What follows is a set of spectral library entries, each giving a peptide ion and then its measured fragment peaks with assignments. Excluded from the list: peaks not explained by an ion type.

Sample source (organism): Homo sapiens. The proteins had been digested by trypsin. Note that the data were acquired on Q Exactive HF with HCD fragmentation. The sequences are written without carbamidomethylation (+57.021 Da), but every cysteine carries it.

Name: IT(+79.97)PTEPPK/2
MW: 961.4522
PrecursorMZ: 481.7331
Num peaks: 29
129.10 20 y1-H2O
130.09 9 y1-NH3
147.11 12 y1
171.11 2 int PT-CO
181.10 11 int PT-H2O
195.11 2 int PP
197.13 55 b2-H3PO4
199.11 2 int PT
226.16 3 y2-H2O
244.17 16 y2
267.11 7 a2
295.11 32 b2
310.14 4 int PTE-H2O
323.21 8 y3-H2O
328.15 4 int PTE
334.68 29 y6(2+)
341.22 100 y3
376.20 37 y7-H3PO4(2+)
425.20 2 int PTEP
432.74 63 p-H3PO4(2+)
452.25 5 y4-H2O
470.26 5 y4
524.27 13 b5-H3PO4
571.31 16 y5
621.33 3 b6-H3PO4
650.35 11 y6-H2O
668.36 92 y6
751.40 35 y7-H3PO4
849.38 3 y7
Estimated confidence: firm

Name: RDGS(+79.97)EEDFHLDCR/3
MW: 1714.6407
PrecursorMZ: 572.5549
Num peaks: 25
110.07 55 immonium H
112.09 4 immonium R-NH3
120.08 22 immonium F
175.12 7 y1
272.14 9 b2
335.15 75 y2
350.66 31 y5(2+)
366.18 5 int HLD
398.18 6 b4-H3PO4
424.20 32 y6(2+)
450.18 19 y3
513.25 5 int DFHL
527.22 5 b5-H3PO4
528.21 12 b9-H3PO4(2+)
539.90 65 p-H3PO4(3+)
540.23 100 p-H3PO4(3+) iso1
546.23 14 y8(2+)
563.26 49 y4
642.27 8 b11-H3PO4(2+)
642.77 12 b11-H3PO4(2+) iso1
700.32 17 y5
771.29 43 b7-H3PO4
869.27 20 b7
918.36 18 b8-H3PO4
1016.34 7 b8
Estimated confidence: firm

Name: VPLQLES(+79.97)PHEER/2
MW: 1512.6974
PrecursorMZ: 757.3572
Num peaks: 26
169.13 6 a2
175.12 19 y1
197.13 13 b2
304.16 8 y2
339.20 11 int PLQ
438.27 9 b4
553.77 5 y9-H3PO4(2+)
594.24 3 y9-NH3(2+)
610.31 11 y10-H3PO4(2+)
658.83 31 y11-H3PO4(2+)
667.32 16 y5
707.82 24 y11(2+)
708.37 100 p-H3PO4(2+)
736.34 6 y6-H3PO4
748.35 4 p-H2O(2+)
749.42 5 b7-H3PO4
834.31 5 y6
865.38 8 y7-H3PO4
945.35 3 y7-H2O
963.36 8 y7
978.46 10 y8-H3PO4
1076.44 8 y8
1106.52 6 y9-H3PO4
1187.47 4 y9-NH3
1219.61 8 y10-H3PO4
1317.58 10 y10
Estimated confidence: firm